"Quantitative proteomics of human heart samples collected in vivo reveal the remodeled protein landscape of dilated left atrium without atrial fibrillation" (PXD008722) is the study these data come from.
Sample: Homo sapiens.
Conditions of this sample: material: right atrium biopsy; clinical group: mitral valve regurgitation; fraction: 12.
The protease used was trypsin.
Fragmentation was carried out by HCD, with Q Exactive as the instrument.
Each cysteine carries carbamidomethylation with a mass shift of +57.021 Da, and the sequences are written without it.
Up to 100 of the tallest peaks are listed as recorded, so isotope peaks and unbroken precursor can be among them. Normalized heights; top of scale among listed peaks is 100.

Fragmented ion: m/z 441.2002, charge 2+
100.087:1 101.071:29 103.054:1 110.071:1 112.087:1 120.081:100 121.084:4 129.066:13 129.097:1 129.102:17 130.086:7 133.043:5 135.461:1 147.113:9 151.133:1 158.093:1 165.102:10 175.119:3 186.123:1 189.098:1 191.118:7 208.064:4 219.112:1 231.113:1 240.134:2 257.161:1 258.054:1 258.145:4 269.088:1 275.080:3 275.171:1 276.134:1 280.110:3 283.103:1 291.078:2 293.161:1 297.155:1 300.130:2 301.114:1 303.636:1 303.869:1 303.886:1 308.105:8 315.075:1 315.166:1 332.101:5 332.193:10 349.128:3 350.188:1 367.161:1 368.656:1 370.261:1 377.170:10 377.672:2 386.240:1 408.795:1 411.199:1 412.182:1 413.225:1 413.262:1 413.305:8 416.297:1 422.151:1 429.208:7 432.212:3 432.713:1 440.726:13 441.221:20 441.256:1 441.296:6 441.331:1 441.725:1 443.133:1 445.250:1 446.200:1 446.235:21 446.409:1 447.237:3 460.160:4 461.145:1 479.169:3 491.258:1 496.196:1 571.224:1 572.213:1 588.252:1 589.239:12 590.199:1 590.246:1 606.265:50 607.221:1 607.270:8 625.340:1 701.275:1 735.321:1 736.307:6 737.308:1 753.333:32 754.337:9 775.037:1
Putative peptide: GAFCNGQK
How sure: 99%
Modified residues: only the fixed ones
Formula: C36H56N12O12S
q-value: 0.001
Protein's organism: Homo sapiens
Measured neutral mass: 880.386 Da
Residues the ladder does not order: G1-A2
Ion assignments:
147.113 y1
275.171 y2
332.193 y3
446.235 y4
606.265 y5
303.636 y5++
753.333 y6
377.170 y6++
129.066 b2
276.134 b3
129.102 y1-H2O
130.086 y1-NH3
257.161 y2-H2O
258.145 y2-NH3
315.166 y3-NH3
429.208 y4-NH3
589.239 y5-NH3
736.307 y6-NH3
368.656 y6-NH3++
590.199 b6-NH3
101.071 a2
191.118 AF-CO internal
219.112 AF internal
275.080 CN internal
280.110 FC-CO internal
300.130 NGQ internal
308.105 FC internal
332.101 CNG internal
422.151 FCN internal
460.160 CNGQ internal
479.169 FCNG internal
120.081 imm. F
133.043 imm. C(cam)
121.084 imm. F isotope
377.672 y6++ isotope
447.237 y4 isotope
590.246 y5-NH3 isotope
607.270 y5 isotope
737.308 y6-NH3 isotope
754.337 y6 isotope